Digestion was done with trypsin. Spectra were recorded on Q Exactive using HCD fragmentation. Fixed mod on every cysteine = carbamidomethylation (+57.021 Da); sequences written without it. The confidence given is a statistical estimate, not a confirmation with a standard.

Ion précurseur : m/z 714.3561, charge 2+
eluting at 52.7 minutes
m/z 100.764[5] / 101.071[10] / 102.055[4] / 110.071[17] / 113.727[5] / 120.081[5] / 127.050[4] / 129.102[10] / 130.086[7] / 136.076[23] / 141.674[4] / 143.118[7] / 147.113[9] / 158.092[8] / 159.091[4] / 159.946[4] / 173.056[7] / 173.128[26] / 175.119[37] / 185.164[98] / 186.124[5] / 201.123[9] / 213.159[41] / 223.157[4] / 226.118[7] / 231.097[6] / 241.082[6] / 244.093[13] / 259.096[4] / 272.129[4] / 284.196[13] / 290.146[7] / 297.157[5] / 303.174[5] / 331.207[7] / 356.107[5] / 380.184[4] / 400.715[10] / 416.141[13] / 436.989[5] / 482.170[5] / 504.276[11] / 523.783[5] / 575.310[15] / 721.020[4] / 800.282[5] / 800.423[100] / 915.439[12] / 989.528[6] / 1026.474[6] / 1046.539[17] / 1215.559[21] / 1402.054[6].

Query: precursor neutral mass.
That works out to 1426.698 Da: (m/z − 1.00728) × 2.

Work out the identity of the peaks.
  175.119 y1
  290.146 y2
  504.276 y4
  575.310 y5
  800.423 y7
  400.715 y7^2
  1215.559 y11
  213.159 b2
  158.092 y1-NH3
  1026.474 y9-NH3
  185.164 a2
  173.056 internal-GD
  226.118 internal-PQ
  244.093 internal-DQ
  297.157 internal-PQA
  416.141 internal-GDQD
  101.071 imm Q

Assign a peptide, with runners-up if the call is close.
LVGDQDPQATIDR - 99%

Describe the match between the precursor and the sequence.
Theory gives m/z 714.3599; the error is then -5.3 ppm.